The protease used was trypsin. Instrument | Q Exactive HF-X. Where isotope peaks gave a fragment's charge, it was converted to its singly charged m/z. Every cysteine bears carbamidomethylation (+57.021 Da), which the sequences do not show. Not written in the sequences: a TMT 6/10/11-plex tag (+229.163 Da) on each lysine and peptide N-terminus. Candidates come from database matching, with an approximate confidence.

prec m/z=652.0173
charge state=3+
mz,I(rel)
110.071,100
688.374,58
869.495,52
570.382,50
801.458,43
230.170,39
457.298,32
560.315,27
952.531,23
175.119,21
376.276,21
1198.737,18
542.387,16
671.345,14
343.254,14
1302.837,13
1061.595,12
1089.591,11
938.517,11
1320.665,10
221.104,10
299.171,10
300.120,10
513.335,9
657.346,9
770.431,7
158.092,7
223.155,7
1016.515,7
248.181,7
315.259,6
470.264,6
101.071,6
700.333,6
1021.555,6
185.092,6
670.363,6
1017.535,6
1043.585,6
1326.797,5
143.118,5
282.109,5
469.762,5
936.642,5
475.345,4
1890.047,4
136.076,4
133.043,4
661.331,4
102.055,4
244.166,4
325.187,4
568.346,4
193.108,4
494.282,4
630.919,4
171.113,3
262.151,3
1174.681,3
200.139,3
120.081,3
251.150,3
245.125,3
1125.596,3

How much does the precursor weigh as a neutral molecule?
Evaluating 3 × (m/z − 1.00728) gives 1953.030 Da.

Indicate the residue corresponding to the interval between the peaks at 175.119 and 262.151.
Spacing 87.032 -> serine (S), residue mass 87.032.

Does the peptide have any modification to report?
Yes. Modification list: oxidation on M7.

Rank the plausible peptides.
LNLPSDM[Oxidation]HIQGLQSR
ID confidence: 0.99

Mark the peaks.
101.071 -> immonium Q | 110.071 -> immonium H | 143.118 -> internal GL-CO | 158.092 -> y1-NH3 | 171.113 -> internal GL | 175.119 -> y1 | 185.092 -> internal PS | 223.155 -> internal HI-CO | 230.170 -> tag ion | 245.125 -> y2-NH3 | 251.150 -> internal HI | 262.151 -> y2 | 282.109 -> internal PSD-H2O | 299.171 -> internal IQG | 300.120 -> internal PSD | 315.259 -> a1 | 325.187 -> internal NLP | 343.254 -> b1 | 457.298 -> b2 | 469.762 -> y8++ | 542.387 -> a3 | 560.315 -> y5 | 570.382 -> b3 | 670.363 -> y6-H2O | 671.345 -> y6-NH3 | 688.374 -> y6 | 801.458 -> y7 | 869.495 -> b6 | 938.517 -> y8 | 952.531 -> b7-CH4SO | 1021.555 -> y9-CH4SO | 1089.591 -> b8-CH4SO | 1320.665 -> y12-CH4SO

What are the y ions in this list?
y1, y2, y5, y6, y7 and y8.

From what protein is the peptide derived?
Carbonic anhydrase 12 (CA12, O43570), residues 98 to 112.

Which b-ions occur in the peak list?
b1, b2, b3 and b6.